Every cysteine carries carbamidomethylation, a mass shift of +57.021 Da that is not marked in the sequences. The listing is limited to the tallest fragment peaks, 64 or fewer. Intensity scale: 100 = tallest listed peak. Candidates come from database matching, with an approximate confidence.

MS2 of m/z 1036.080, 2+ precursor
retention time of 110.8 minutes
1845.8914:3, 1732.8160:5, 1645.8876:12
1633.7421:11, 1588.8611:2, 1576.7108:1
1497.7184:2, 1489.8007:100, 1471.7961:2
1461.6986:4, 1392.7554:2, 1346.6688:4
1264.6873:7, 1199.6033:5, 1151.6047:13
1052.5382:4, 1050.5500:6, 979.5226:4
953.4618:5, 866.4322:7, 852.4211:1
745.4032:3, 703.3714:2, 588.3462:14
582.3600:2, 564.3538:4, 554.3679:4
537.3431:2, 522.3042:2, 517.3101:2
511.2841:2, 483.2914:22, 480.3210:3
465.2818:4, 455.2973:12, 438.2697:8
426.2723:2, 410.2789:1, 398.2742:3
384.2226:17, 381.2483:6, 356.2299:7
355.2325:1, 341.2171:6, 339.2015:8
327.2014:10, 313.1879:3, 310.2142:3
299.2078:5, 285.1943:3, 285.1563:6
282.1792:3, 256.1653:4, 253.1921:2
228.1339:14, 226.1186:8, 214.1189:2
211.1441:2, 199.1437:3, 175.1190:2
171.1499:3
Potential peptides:
- VVAGVGVPQITAIYDAASIAR, probability 0.98
Intensity explained: 71%
Bond coverage: 15 of 20
Taxon: Streptococcus mutans
Measured neutral mass: 2070.145 Da
Order not fixed by the main ion series: A3-G4, A17-A20
Peak assignments: 175.12 is y1, 517.31 is y5, 588.35 is y6, 703.37 is y7, 866.43 is y8, 979.52 is y9, 1050.55 is y10, 1151.60 is y11, 1264.69 is y12, 1392.76 is y13, 1489.80 is y14, 745.40 is y14^2, 1588.86 is y15, 1645.89 is y16, 199.14 is b2, 327.20 is b4, 426.27 is b5, 483.29 is b6, 582.36 is b7, 1471.80 is y14-H2O, 465.28 is b6-H2O, 564.35 is b7-H2O, 171.15 is a2, 299.21 is a4, 398.27 is a5, 455.30 is a6, 554.37 is a7, 214.12 is int. GVG, 226.12 is int. PQ, 256.17 is int. VGV, 285.16 is int. AGVG, 313.19 is int. GVGV, 339.20 is int. PQI, 438.27 is int. VPQI, 511.28 is int. PQITA
Probable co-eluting peptide: VQLVGDDFFVTNTDYLAR/2 at m/z 1037.02, with 228.13 is b2, 341.22 is b3, 522.30 is y4, 852.42 is y7, 953.46 is y8, 1052.54 is y9, 1199.60 is y10, 1346.67 is y11, 1461.70 is y12, 1633.74 is y14, 1732.82 is y15, 1845.89 is y16

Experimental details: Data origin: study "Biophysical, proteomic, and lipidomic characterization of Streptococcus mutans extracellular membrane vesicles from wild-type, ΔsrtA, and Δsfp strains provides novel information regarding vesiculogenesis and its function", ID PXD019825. Sample from Streptococcus mutans serotype C. Conditions of this sample: material: cytoplasmic membrane; medium: Terleckyj defined medium; genotype: sfp deletion. The digestion used trypsin. The measurements were made on Q Exactive HF.